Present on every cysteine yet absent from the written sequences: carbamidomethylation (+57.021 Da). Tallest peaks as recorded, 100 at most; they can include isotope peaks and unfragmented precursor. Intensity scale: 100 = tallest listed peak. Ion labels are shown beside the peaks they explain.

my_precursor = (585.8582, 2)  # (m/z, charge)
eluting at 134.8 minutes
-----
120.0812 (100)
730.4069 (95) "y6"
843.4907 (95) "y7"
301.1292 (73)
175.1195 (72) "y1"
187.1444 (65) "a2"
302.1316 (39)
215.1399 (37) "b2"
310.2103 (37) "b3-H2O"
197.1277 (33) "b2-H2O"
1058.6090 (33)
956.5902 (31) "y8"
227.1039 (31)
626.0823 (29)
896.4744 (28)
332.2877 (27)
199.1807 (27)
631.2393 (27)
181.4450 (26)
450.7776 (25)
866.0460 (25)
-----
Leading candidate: LTIIAEELLR, 0.90
Modified residues: none
Precursor mass error: -0.1 ppm
Intensity explained: 49%
Protein match: Uncharacterized protein (PMI1995, B4F0L3)
Residues: 19-28
Protein's organism: Proteus mirabilis

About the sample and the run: The study's record names Candida albicans and Proteus mirabilis HI4320. Experimental condition: strain: HI4320; medium: KBM cell culture medium; treatment: none (unconditioned medium); time: 5 h. Proteins were digested with trypsin. Tandem mass spectra were obtained on Q Exactive HF.